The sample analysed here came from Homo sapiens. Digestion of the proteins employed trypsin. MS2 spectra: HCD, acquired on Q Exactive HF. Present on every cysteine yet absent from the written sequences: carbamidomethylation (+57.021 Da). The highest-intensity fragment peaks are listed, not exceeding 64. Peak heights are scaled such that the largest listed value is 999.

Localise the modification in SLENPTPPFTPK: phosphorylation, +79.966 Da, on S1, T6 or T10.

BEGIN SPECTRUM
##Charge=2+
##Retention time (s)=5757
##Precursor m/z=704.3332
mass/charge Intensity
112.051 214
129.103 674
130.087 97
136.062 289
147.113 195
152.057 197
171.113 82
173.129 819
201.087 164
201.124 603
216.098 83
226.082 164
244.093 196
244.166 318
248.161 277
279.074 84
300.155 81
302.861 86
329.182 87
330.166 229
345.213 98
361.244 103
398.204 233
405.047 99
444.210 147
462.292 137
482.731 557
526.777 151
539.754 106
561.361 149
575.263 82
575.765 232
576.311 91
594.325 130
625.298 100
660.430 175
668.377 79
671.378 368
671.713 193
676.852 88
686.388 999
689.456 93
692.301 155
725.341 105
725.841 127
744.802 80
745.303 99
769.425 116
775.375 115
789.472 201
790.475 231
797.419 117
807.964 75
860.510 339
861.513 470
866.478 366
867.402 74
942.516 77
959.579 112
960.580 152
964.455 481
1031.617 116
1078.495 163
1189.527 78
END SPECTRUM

On the basis of y(3) at 345.213 and y(6) at 686.388, the site that fits is T6, not T10. b(2) at 201.124, y(8)^2 at 482.731 and y(8) at 964.455 can be matched with the modification on T6, but not with it on S1. The answer is T6, corresponding to SLENPT(+79.97)PPFTPK.

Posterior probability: 99%
Annotated peaks: y(1)-H2O (129.103), y(1)-NH3 (130.087), y(1) (147.113), a(2) (173.129), b(2) (201.124), internal-EN-CO (216.098), internal-EN-H2O (226.082), internal-EN (244.093), y(2) (244.166), internal-PT(+79.97) (279.074), b(3) (330.166), y(3) (345.213), b(4) (444.210), y(8)^2 (482.731), y(9)^2 (539.754), y(6)-H2O (668.377), y(6) (686.388), y(7)-H3PO4 (769.425), y(8)-H3PO4 (866.478), y(7) (867.402), y(8) (964.455), y(9) (1078.495), y(10)-H2O (1189.527)